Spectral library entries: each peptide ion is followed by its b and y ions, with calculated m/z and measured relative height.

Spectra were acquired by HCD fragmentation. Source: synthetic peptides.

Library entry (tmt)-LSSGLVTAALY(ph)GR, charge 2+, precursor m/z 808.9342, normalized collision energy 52
mz:175.119 int:70 <y1>
mz:232.140 int:26 <y2>
mz:343.254 int:51 <b1>
mz:430.286 int:31 <b2>
mz:475.170 int:12 <y3>
mz:517.318 int:30 <b3>
mz:574.340 int:100 <b4>
mz:588.254 int:7 <y4>
mz:659.291 int:8 <y5>
mz:687.424 int:86 <b5>
mz:730.328 int:8 <y6>
mz:786.492 int:23 <b6>
mz:831.376 int:4 <y7>
mz:887.540 int:11 <b7>
mz:958.577 int:3 <b8>

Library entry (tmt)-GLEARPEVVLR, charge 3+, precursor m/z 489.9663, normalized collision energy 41
mz:175.119 int:100 <y1>
mz:287.192 int:23 <b1>
mz:288.203 int:11 <y2>
mz:356.721 int:11 <y6^2>
mz:378.732 int:17 <b5^2>
mz:387.271 int:14 <y3>
mz:400.276 int:44 <b2>
mz:427.258 int:4 <b6^2>
mz:434.772 int:2 <y7^2>
mz:470.290 int:48 <y8^2>
mz:486.340 int:37 <y4>
mz:491.780 int:79 <b7^2>
mz:529.318 int:80 <b3>
mz:534.812 int:4 <y9^2>
mz:541.314 int:31 <b8^2>
mz:590.848 int:19 <b9^2>
mz:591.354 int:14 <y10^2>
mz:600.355 int:21 <b4>
mz:615.382 int:23 <y5>
mz:647.390 int:10 <b10^2>
mz:712.435 int:90 <y6>
mz:982.552 int:2 <b7>
mz:1081.620 int:2 <b8>

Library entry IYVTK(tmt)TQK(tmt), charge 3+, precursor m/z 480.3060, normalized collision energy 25
mz:277.155 int:38 <b2>
mz:303.195 int:2 <y3^2>
mz:376.223 int:5 <b3>
mz:376.276 int:25 <y1>
mz:417.768 int:3 <b5^2>
mz:468.292 int:3 <b6^2>
mz:477.271 int:4 <b4>
mz:481.824 int:19 <y4^2>
mz:504.334 int:12 <y2>
mz:532.347 int:71 <y5^2>
mz:581.882 int:100 <y6^2>
mz:605.382 int:35 <y3>
mz:663.413 int:26 <y7^2>

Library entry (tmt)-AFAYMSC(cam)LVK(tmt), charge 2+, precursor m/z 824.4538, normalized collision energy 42
mz:301.207 int:100 <b1>
mz:376.276 int:88 <y1>
mz:448.276 int:86 <b2>
mz:475.344 int:33 <y2>
mz:519.313 int:90 <b3>
mz:588.428 int:16 <y3>
mz:682.376 int:58 <b4>
mz:748.459 int:10 <y4>
mz:813.417 int:23 <b5>
mz:835.491 int:14 <y5>
mz:900.449 int:16 <b6>
mz:966.531 int:10 <y6>
mz:1060.479 int:14 <b7>
mz:1129.595 int:5 <y7>
mz:1173.563 int:5 <b8>
mz:1200.632 int:3 <y8>
mz:1272.632 int:2 <b9>

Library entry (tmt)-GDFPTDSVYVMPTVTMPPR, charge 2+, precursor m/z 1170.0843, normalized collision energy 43
mz:175.119 int:11 <y1>
mz:272.172 int:4 <y2>
mz:287.192 int:10 <b1>
mz:369.224 int:21 <y3>
mz:402.219 int:100 <b2>
mz:500.265 int:7 <y4>
mz:549.287 int:19 <b3>
mz:601.313 int:5 <y5>
mz:646.340 int:3 <b4>
mz:862.414 int:24 <b6>
mz:898.482 int:10 <y8>
mz:949.446 int:11 <b7>
mz:1029.522 int:5 <y9>
mz:1048.515 int:7 <b8>
mz:1211.578 int:5 <b9>
mz:1291.654 int:6 <y11>
mz:1310.647 int:5 <b10>
mz:1477.754 int:9 <y13>

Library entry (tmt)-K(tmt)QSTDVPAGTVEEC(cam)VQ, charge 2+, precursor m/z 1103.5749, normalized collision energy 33
mz:147.076 int:22 <y1>
mz:246.145 int:19 <y2>
mz:406.175 int:17 <y3>
mz:535.218 int:3 <y4>
mz:587.428 int:15 <b1>
mz:643.379 int:21 <b8^2>
mz:664.261 int:3 <y5>
mz:671.890 int:17 <b9^2>
mz:715.487 int:9 <b2>
mz:722.414 int:54 <b10^2>
mz:763.329 int:1 <y6>
mz:771.948 int:38 <b11^2>
mz:802.519 int:5 <b3>
mz:836.470 int:62 <b12^2>
mz:900.991 int:61 <b13^2>
mz:903.566 int:5 <b4>
mz:921.398 int:2 <y8>
mz:981.006 int:48 <b14^2>
mz:1018.593 int:100 <b5>
mz:1030.540 int:16 <b15^2>
mz:1089.488 int:20 <y10>
mz:1117.662 int:85 <b6>
mz:1188.557 int:4 <y11>
mz:1214.714 int:3 <b7>
mz:1285.752 int:12 <b8>
mz:1342.773 int:5 <b9>
mz:1443.821 int:6 <b10>
mz:1542.889 int:6 <b11>
mz:1671.932 int:4 <b12>
mz:1800.974 int:2 <b13>

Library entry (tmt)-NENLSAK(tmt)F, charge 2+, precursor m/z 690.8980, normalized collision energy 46
mz:344.213 int:72 <b1>
mz:473.256 int:78 <b2>
mz:523.344 int:26 <y2>
mz:587.299 int:100 <b3>
mz:594.381 int:17 <y3>
mz:681.413 int:21 <y4>
mz:700.383 int:27 <b4>
mz:787.415 int:27 <b5>
mz:794.497 int:5 <y5>
mz:858.452 int:8 <b6>
mz:908.540 int:3 <y6>
mz:1037.583 int:2 <y7>

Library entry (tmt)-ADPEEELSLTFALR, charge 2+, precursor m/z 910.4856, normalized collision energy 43
mz:175.119 int:33 <y1>
mz:288.203 int:5 <y2>
mz:301.207 int:26 <b1>
mz:359.240 int:5 <y3>
mz:416.234 int:100 <b2>
mz:506.309 int:6 <y4>
mz:513.287 int:3 <b3>
mz:607.356 int:4 <y5>
mz:642.330 int:10 <b4>
mz:720.440 int:2 <y6>
mz:771.372 int:12 <b5>
mz:807.472 int:4 <y7>
mz:900.415 int:16 <b6>
mz:920.556 int:7 <y8>
mz:1013.499 int:5 <b7>
mz:1049.599 int:4 <y9>
mz:1100.531 int:3 <b8>
mz:1178.642 int:3 <y10>
mz:1404.737 int:17 <y12>

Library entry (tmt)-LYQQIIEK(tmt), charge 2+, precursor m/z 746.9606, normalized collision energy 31
mz:343.254 int:100 <b1>
mz:376.276 int:74 <y1>
mz:505.318 int:64 <y2>
mz:506.318 int:66 <b2>
mz:618.402 int:80 <y3>
mz:634.376 int:53 <b3>
mz:731.486 int:55 <y4>
mz:762.435 int:76 <b4>
mz:859.545 int:47 <y5>
mz:875.519 int:64 <b5>
mz:987.604 int:46 <y6>
mz:988.603 int:53 <b6>
mz:1117.646 int:40 <b7>
mz:1150.667 int:79 <y7>

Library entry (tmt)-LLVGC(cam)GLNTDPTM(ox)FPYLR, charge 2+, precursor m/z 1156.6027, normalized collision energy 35
mz:175.119 int:21 <y1>
mz:288.203 int:4 <y2>
mz:343.254 int:89 <b1>
mz:456.338 int:87 <b2>
mz:548.319 int:21 <y4>
mz:555.407 int:57 <b3>
mz:612.428 int:17 <b4>
mz:695.388 int:13 <y5>
mz:772.459 int:17 <b5>
mz:829.480 int:19 <b6>
mz:942.564 int:17 <b7>
mz:1040.523 int:53 <y8>
mz:1056.607 int:19 <b8>
mz:1155.550 int:2 <y9>
mz:1272.682 int:100 <b10>
mz:1470.782 int:4 <b12>
mz:1540.746 int:2 <y13>
mz:1757.799 int:4 <y15>

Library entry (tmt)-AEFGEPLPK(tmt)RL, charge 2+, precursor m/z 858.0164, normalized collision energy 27
mz:288.203 int:6 <y2>
mz:301.207 int:24 <b1>
mz:430.250 int:53 <b2>
mz:476.829 int:16 <y6^2>
mz:577.318 int:25 <b3>
mz:634.340 int:14 <b4>
mz:643.395 int:30 <y9^2>
mz:707.916 int:10 <y10^2>
mz:742.514 int:23 <y4>
mz:763.382 int:100 <b5>
mz:792.469 int:76 <b10^2>
mz:952.651 int:96 <y6>
mz:973.519 int:19 <b7>
mz:1138.715 int:15 <y8>
mz:1285.783 int:23 <y9>
mz:1414.826 int:9 <y10>